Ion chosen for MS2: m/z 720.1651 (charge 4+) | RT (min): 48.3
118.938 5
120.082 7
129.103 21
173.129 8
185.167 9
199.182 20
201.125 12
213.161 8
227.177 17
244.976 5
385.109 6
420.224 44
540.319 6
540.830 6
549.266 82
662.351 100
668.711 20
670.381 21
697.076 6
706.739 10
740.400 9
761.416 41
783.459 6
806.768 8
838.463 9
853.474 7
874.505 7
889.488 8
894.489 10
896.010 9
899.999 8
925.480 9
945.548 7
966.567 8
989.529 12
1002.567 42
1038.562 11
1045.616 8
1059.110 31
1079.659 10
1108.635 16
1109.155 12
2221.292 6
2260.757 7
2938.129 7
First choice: ILAEKDPAKLPWKELGVDIVIESTGR [90%]
Calculated monoisotopic mass: 2876.6011 Da
Precursor error: +10.5 ppm
Backbone bonds with an ion: 11 of 25
Protein's organism: Acididesulfobacillus acetoxydans
Precursor neutral mass: 2876.631 Da
Order not fixed by the main ion series: A3-D6, P7-A8, P11-V17, S23-R26
Matched peaks:
118.938 5 unassigned
120.082 7 unassigned
129.103 21 unassigned
173.129 8 unassigned
185.167 9 IV-CO internal
199.182 20 a2
201.125 12 unassigned
213.161 8 IV internal
227.177 17 b2
244.976 5 unassigned
385.109 6 unassigned
420.224 44 y4
540.319 6 unassigned
540.830 6 unassigned
549.266 82 y5
662.351 100 y6
668.711 20 b18+++
670.381 21 b6
697.076 6 unassigned
706.739 10 unassigned
740.400 9 unassigned
761.416 41 y7
783.459 6 unassigned
806.768 8 unassigned
838.463 9 b8
853.474 7 unassigned
874.505 7 y8
889.488 8 unassigned
894.489 10 unassigned
896.010 9 unassigned
899.999 8 y16++
925.480 9 unassigned
945.548 7 unassigned
966.567 8 b9
989.529 12 y9
1002.567 42 b18++
1038.562 11 unassigned
1045.616 8 unassigned
1059.110 31 b19++
1079.659 10 b10
1108.635 16 b20++
1109.155 12 unassigned
2221.292 6 unassigned
2260.757 7 unassigned
2938.129 7 unassigned

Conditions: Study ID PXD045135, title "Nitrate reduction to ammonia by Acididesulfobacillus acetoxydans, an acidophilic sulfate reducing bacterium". This one is from Acididesulfobacillus acetoxydans. Conditions of this sample: strain: DSM 29876; material: cells; medium: anoxic basal medium with glycerol and yeast extract; time: mid-exponential phase; treatment: nitrate as electron acceptor (20 mM nitrate). Enzyme: trypsin. Measured on Orbitrap Exploris 480 (HCD).